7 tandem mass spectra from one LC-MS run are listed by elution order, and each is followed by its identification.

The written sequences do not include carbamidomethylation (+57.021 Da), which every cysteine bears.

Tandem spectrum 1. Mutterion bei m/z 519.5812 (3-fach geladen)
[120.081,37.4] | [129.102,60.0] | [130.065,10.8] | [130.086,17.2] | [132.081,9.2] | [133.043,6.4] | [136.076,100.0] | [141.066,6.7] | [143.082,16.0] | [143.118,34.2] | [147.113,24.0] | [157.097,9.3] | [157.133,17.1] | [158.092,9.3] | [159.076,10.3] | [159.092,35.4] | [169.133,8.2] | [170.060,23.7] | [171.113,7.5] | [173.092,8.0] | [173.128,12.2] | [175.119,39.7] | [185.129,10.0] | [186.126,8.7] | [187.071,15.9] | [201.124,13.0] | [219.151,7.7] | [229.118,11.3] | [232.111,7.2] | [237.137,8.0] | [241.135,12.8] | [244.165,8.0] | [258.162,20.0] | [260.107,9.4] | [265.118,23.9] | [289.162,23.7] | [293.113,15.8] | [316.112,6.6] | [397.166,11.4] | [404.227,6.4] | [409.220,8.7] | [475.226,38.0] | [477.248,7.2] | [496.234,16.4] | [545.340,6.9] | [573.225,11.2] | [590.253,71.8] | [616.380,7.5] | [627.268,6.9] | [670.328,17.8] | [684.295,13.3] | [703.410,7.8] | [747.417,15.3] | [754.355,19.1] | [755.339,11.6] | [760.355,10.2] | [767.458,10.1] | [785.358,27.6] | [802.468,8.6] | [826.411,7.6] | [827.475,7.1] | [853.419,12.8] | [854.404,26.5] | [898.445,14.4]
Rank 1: VCVHMGLGIN(deam)GENR, 98%
Monoisotopic mass: 1555.7235 Da
Share of listed intensity explained: 27%
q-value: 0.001
Annotated peaks:
* 175.119 = y1
* 289.162 = y2
* 475.226 = y4
* 590.253 = y5
* 760.355 = y7
* 260.107 = b2
* 496.234 = b4
* 684.295 = b6
* 854.404 = b8
* 158.092 = y1-NH3
* 573.225 = y5-NH3
* 232.111 = a2
* 826.411 = a8
* 397.166 = internal CVH
* 133.043 = imm(C(cam))

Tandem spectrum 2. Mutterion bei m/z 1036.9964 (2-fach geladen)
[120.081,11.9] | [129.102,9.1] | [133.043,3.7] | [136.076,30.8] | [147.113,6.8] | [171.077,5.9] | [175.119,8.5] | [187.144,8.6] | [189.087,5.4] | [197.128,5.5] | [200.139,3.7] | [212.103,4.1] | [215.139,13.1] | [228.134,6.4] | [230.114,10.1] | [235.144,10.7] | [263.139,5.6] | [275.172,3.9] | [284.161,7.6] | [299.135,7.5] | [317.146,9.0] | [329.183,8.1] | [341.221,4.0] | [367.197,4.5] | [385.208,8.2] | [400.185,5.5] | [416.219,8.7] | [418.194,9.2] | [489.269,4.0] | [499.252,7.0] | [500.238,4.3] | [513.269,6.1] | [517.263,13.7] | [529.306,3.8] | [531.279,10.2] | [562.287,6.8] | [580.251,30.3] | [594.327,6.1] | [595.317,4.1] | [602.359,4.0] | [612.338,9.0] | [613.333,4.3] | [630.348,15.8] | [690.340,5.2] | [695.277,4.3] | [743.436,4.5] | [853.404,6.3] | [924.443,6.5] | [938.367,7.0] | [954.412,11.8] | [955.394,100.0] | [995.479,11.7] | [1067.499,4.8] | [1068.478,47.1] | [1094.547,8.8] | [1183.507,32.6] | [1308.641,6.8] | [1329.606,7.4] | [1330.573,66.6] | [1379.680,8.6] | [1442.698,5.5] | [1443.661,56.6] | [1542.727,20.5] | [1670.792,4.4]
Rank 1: ITSTQVIFDIPYN(deam)SCGTR, 99%
Monoisotopic mass: 2071.9885 Da
Share of listed intensity explained: 75%
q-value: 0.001
Annotated peaks:
* 175.119 = y1
* 580.251 = y5
* 695.277 = y6
* 955.394 = y8
* 1068.478 = y9
* 1183.507 = y10
* 1330.573 = y11
* 1443.661 = y12
* 1542.727 = y13
* 1670.792 = y14
* 215.139 = b2
* 531.279 = b5
* 630.348 = b6
* 743.436 = b7
* 938.367 = y8-NH3
* 197.128 = b2-H2O
* 284.161 = b3-H2O
* 385.208 = b4-H2O
* 513.269 = b5-H2O
* 612.338 = b6-H2O
* 187.144 = a2
* 171.077 = internal TS-H2O
* 189.087 = internal TS
* 200.139 = internal QV-CO
* 212.103 = internal TQ-H2O
* 228.134 = internal QV
* 230.114 = internal TQ
* 299.135 = internal STQ-H2O
* 317.146 = internal STQ
* 329.183 = internal TQV
* 341.221 = internal QVI
* 418.194 = internal TSTQ
* 489.269 = internal IFDI
* 120.081 = imm(F)
* 133.043 = imm(C(cam))
* 136.076 = imm(Y)

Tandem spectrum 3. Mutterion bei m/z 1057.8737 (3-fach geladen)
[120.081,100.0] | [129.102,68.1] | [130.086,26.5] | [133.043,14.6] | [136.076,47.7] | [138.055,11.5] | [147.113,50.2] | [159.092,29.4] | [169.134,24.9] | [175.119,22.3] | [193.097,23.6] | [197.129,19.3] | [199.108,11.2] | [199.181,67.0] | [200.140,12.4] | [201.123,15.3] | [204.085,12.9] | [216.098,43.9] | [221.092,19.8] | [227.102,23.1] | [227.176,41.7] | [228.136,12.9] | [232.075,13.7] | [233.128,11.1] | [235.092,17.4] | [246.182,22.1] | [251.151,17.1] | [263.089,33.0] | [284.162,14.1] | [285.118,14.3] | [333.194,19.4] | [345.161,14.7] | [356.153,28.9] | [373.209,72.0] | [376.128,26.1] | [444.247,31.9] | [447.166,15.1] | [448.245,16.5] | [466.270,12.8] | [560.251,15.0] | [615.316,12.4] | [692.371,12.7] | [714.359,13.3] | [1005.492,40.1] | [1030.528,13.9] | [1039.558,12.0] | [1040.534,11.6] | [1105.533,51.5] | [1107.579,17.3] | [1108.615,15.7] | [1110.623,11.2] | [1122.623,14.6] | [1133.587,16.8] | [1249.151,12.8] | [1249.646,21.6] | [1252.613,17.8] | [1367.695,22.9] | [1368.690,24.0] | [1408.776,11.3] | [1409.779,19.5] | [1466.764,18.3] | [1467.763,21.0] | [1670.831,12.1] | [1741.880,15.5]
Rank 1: LISQCAPVSSIMTTNVVSFKPTDMISDVK isolated at M+3, 85%
Monoisotopic mass: 3167.5916 Da
Share of listed intensity explained: 41%
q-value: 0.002
Annotated peaks:
* 147.113 = y1
* 246.182 = y2
* 448.245 = y4
* 692.371 = y6
* 1005.492 = y9
* 1133.587 = y10
* 1367.695 = y12
* 1466.764 = y13
* 227.176 = b2
* 129.102 = y1-H2O
* 130.086 = y1-NH3
* 199.181 = a2
* 284.162 = internal PVS
* 376.128 = internal SQC
* 447.166 = internal SQCA
* 615.316 = internal PVSSIM
* 120.081 = imm(F)
* 133.043 = imm(C(cam))
* 1368.690 = y12 iso1
* 1467.763 = y13 iso1

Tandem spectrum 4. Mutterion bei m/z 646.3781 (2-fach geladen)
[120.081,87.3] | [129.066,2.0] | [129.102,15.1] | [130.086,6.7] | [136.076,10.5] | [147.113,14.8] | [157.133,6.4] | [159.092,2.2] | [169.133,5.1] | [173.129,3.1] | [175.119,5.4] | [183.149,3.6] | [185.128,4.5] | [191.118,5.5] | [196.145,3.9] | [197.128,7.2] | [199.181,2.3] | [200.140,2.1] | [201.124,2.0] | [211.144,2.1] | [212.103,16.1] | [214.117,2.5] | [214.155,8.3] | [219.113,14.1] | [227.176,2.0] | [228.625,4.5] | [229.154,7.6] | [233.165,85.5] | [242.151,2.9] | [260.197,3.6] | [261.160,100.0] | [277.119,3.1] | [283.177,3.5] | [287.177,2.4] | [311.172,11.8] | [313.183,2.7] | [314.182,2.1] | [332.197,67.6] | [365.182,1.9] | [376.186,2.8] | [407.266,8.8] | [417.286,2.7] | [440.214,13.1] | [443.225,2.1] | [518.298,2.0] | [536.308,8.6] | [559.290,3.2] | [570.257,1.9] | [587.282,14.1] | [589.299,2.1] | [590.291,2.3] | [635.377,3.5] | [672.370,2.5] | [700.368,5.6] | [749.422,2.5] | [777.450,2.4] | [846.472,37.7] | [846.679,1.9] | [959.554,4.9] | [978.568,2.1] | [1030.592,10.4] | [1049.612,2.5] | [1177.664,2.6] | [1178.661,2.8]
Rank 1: IFALPNVEFIK isolated at M+1, 99%
Monoisotopic mass: 1289.7384 Da
Share of listed intensity explained: 84%
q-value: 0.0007
Annotated peaks:
* 147.113 = y1
* 260.197 = y2
* 407.266 = y3
* 536.308 = y4
* 635.377 = y5
* 749.422 = y6
* 846.472 = y7
* 959.554 = y8
* 1030.592 = y9
* 1177.664 = y10
* 261.160 = b2
* 332.197 = b3
* 129.102 = y1-H2O
* 130.086 = y1-NH3
* 518.298 = y4-H2O
* 233.165 = a2
* 157.133 = internal AL-CO
* 183.149 = internal LP-CO
* 185.128 = internal AL
* 191.118 = internal FA-CO
* 211.144 = internal LP
* 212.103 = internal PN
* 214.117 = internal NV
* 219.113 = internal FA
* 277.119 = internal EF
* 311.172 = internal PNV
* 376.186 = internal VEF
* 440.214 = internal PNVE
* 587.282 = internal PNVEF
* 700.368 = internal PNVEFI
* 120.081 = imm(F)
* 1178.661 = y10 iso1

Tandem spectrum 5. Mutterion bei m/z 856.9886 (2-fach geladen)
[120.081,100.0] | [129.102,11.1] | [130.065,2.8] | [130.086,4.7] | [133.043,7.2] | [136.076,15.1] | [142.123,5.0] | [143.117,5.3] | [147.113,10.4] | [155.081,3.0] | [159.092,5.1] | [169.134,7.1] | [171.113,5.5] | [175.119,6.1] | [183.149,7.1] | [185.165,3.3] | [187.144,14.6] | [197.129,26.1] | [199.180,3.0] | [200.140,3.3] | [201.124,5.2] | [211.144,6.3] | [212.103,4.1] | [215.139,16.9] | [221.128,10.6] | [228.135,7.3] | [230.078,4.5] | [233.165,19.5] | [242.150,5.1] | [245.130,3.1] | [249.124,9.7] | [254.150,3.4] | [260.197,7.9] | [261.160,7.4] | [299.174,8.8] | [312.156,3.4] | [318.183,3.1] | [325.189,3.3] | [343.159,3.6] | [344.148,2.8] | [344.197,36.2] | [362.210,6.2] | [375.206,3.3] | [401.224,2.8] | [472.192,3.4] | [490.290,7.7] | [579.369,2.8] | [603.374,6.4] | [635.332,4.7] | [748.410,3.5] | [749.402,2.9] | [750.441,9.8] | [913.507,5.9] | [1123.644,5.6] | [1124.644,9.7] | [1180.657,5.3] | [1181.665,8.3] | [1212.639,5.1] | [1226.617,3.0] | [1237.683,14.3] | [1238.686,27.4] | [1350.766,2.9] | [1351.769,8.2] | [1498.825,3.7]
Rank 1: ITFLGGPLYFLTELK isolated at M+1, 99%
Monoisotopic mass: 1710.9596 Da
Share of listed intensity explained: 80%
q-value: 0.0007
Annotated peaks:
* 147.113 = y1
* 260.197 = y2
* 490.290 = y4
* 603.374 = y5
* 750.441 = y6
* 913.507 = y7
* 1123.644 = y9
* 1180.657 = y10
* 1237.683 = y11
* 1350.766 = y12
* 215.139 = b2
* 362.210 = b3
* 129.102 = y1-H2O
* 130.086 = y1-NH3
* 197.129 = b2-H2O
* 344.197 = b3-H2O
* 187.144 = a2
* 143.117 = internal LG-CO
* 155.081 = internal GP
* 171.113 = internal LG
* 183.149 = internal PL-CO
* 211.144 = internal PL
* 212.103 = internal GGP
* 221.128 = internal TF-CO
* 228.135 = internal LGG
* 233.165 = internal FL-CO
* 249.124 = internal TF
* 261.160 = internal FL
* 318.183 = internal FLG
* 325.189 = internal LGGP
* 375.206 = internal FLGG
* 120.081 = imm(F)
* 136.076 = imm(Y)
* 1124.644 = y9 iso1
* 1181.665 = y10 iso1
* 1238.686 = y11 iso1
* 1351.769 = y12 iso1

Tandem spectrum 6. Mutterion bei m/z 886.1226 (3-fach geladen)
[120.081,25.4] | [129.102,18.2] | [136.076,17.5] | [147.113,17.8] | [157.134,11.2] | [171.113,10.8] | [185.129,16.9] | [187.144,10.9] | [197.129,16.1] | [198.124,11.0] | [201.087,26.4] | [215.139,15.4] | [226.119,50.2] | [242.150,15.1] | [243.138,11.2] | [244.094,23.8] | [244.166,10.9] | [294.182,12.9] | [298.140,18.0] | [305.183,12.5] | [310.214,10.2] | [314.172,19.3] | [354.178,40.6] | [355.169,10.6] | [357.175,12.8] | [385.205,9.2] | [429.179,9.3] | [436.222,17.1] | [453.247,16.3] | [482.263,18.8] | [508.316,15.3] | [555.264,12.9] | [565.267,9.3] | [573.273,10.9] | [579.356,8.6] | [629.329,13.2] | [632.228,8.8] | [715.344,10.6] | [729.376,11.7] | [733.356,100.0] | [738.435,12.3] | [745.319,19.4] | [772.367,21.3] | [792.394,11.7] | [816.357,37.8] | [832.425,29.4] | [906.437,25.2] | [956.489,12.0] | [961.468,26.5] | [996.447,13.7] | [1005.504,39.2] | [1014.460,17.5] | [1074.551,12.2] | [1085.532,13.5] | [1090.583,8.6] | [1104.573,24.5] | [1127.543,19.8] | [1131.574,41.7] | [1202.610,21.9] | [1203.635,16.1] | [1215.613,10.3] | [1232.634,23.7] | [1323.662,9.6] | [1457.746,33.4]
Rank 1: EALAQCVLAEIPQQVVNYFSTFK isolated at M+1, 98%
Monoisotopic mass: 2654.3414 Da
Share of listed intensity explained: 38%
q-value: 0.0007
Annotated peaks:
* 147.113 = y1
* 294.182 = y2
* 482.263 = y4
* 629.329 = y5
* 792.394 = y6
* 906.437 = y7
* 1005.504 = y8
* 1104.573 = y9
* 1232.634 = y10
* 1457.746 = y12
* 729.376 = y12^2
* 201.087 = b2
* 314.172 = b3
* 385.205 = b4
* 772.367 = b7
* 956.489 = b9
* 1085.532 = b10
* 129.102 = y1-H2O
* 1215.613 = y10-NH3
* 354.178 = internal PQQ
* 453.247 = internal PQQV
* 120.081 = imm(F)
* 136.076 = imm(Y)

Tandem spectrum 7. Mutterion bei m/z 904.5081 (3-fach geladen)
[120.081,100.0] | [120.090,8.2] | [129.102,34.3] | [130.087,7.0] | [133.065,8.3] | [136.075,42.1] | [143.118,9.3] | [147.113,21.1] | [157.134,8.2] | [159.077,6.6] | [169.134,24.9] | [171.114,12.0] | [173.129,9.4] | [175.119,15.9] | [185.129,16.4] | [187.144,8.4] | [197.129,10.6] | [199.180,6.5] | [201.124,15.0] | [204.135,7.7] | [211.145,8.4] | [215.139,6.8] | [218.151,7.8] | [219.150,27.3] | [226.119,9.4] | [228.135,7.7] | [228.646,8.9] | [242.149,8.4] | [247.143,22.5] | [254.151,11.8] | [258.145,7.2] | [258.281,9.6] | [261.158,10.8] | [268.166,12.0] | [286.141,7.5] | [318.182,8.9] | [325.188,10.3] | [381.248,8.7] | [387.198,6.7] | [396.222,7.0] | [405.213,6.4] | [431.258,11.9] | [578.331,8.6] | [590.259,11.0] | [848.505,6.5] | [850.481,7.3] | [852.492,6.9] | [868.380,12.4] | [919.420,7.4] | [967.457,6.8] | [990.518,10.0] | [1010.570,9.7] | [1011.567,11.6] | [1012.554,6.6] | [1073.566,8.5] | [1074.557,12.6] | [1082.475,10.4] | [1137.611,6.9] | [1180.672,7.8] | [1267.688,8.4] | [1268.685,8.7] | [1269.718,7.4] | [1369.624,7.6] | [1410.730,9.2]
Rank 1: VFASVLGEQAALAAISGLYGIVFGLNK isolated at M+3, 90%
Monoisotopic mass: 2707.4949 Da
Share of listed intensity explained: 47%
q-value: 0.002
Annotated peaks:
* 147.113 = y1
* 261.158 = y2
* 431.258 = y4
* 578.331 = y5
* 1010.570 = y9
* 1180.672 = y11
* 1267.688 = y12
* 247.143 = b2
* 318.182 = b3
* 405.213 = b4
* 1073.566 = b11
* 129.102 = y1-H2O
* 130.087 = y1-NH3
* 387.198 = b4-H2O
* 219.150 = a2
* 258.145 = internal ASV
* 120.081 = imm(F)
* 136.075 = imm(Y)
* 1011.567 = y9 iso1
* 1268.685 = y12 iso1

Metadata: Protein cleavage by trypsin. The instrument was Q Exactive HF, and the fragmentation method was HCD.